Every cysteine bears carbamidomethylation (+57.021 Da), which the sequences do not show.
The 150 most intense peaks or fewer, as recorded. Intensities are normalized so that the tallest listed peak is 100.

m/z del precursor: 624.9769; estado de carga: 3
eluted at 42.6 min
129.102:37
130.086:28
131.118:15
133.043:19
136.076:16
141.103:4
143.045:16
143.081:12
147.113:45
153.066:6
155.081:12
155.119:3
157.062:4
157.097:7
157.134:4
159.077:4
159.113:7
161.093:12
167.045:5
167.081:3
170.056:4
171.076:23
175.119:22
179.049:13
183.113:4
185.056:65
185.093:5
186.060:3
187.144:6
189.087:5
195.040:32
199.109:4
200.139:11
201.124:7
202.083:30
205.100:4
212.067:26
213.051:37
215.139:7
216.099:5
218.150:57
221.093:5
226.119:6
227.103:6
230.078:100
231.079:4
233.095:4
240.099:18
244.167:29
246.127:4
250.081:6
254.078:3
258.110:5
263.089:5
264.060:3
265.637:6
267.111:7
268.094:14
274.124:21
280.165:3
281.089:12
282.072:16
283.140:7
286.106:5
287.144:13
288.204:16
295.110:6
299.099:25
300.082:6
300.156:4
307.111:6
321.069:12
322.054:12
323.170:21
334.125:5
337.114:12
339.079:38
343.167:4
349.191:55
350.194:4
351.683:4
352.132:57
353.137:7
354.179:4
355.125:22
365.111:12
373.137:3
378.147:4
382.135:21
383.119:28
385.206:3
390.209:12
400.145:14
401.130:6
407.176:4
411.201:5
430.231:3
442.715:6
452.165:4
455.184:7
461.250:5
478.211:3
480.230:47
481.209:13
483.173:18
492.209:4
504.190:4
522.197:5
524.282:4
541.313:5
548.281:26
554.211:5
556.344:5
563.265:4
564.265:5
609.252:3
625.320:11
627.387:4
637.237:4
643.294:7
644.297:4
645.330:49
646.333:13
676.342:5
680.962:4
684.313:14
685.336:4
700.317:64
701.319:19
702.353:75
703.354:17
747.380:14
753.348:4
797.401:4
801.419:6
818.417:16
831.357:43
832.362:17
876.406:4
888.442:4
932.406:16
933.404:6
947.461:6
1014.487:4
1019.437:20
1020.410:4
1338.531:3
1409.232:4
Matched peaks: 175.119 y(1) +R, 390.209 y(3) +SQ, 461.250 y(4) +A, 548.281 y(5) +S, 645.330 y(6) +P, 323.170 y(6)++, 702.353 y(7) +G, 351.683 y(7)++, 801.419 y(8) +V, 524.282 b(5), 684.313 b(6) +C, 797.401 b(7) +I, 265.637 y(5)-H2O++, 343.167 y(7)-NH3++, 133.043 imm. C(cam), 646.333 y(6) M+1, 703.354 y(7) M+1
ID: IGPQQCISTSVGPSASQR - probable, 90%
Modified residues: only the fixed ones; Calculated monoisotopic mass: 1871.9160 Da; Matched intensity: 15%; Backbone bonds with an ion: 10 of 17; Source protein: RAB2B, member RAS oncogene family (RAB2B, A0ABI7XNP4); Measured neutral mass: 1871.909 Da; Stretches of unproven order: I1-Q5, S8-S10, S16-Q17

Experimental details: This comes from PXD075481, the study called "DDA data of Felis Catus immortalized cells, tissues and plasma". Taxonomy: Felis catus. Sample details: material: brain tissue; health: healthy. Enzymatic digestion was performed using trypsin. MS instrument: Q Exactive HF | fragmentation: HCD.